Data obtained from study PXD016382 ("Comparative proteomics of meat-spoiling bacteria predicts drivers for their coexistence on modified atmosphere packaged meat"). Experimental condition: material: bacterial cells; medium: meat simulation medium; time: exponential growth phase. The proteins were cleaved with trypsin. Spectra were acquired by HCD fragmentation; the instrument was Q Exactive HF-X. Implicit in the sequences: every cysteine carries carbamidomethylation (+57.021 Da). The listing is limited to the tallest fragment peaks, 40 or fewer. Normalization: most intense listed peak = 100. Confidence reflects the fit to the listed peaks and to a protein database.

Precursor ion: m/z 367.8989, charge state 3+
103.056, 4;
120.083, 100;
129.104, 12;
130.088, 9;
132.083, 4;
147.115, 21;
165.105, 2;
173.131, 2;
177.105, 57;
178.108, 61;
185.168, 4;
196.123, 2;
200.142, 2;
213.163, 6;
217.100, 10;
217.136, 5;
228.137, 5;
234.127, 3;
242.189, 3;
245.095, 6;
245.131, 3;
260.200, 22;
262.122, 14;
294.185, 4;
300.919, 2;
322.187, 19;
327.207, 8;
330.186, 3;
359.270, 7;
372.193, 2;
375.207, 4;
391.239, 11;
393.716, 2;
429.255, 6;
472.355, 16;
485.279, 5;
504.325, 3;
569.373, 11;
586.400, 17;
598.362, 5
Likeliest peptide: KQDLILPFK
Confidence: 85%
Runners-up: IVEKAGIPFK (5%)
Error: +14.0 ppm
Matched intensity: 36%
Observed mass: 1100.675 Da
Peak annotations (top candidate):
m/z 147.115: y1
m/z 294.185: y2
m/z 391.239: y3
m/z 196.123: y3^2
m/z 504.325: y4
m/z 372.193: b3
m/z 485.279: b4
m/z 598.362: b5
m/z 129.104: y1-18
m/z 130.088: y1-17
m/z 120.083: imm. F